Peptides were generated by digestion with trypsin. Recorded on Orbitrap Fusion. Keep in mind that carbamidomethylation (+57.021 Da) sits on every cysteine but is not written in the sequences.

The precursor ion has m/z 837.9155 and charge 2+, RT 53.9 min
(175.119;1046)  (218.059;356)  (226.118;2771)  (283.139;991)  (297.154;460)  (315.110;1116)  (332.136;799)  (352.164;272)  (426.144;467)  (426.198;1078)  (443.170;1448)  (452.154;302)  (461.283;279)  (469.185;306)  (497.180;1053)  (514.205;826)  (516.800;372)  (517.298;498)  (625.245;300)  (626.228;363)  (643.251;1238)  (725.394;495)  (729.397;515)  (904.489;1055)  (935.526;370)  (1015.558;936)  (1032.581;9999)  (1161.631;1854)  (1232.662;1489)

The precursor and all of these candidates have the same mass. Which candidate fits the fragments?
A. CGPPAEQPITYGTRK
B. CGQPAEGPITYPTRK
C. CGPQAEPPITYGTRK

Best fit: C

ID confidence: 0.99
Assignments: 461.283 [y4] | 725.394 [y6] | 935.526 [y8] | 1032.581 [y9] | 516.800 [y9 2+] | 1161.631 [y10] | 1232.662 [y11] | 729.397 [y13 2+] | 218.059 [b2] | 315.110 [b3] | 443.170 [b4] | 514.205 [b5] | 643.251 [b6] | 1015.558 [y9-NH3] | 426.144 [b4-NH3] | 497.180 [b5-NH3] | 625.245 [b6-H2O] | 626.228 [b6-NH3] | 226.118 [internal PQ] | 283.139 [internal GPQ] | 297.154 [internal PQA] | 426.198 [internal PQAE]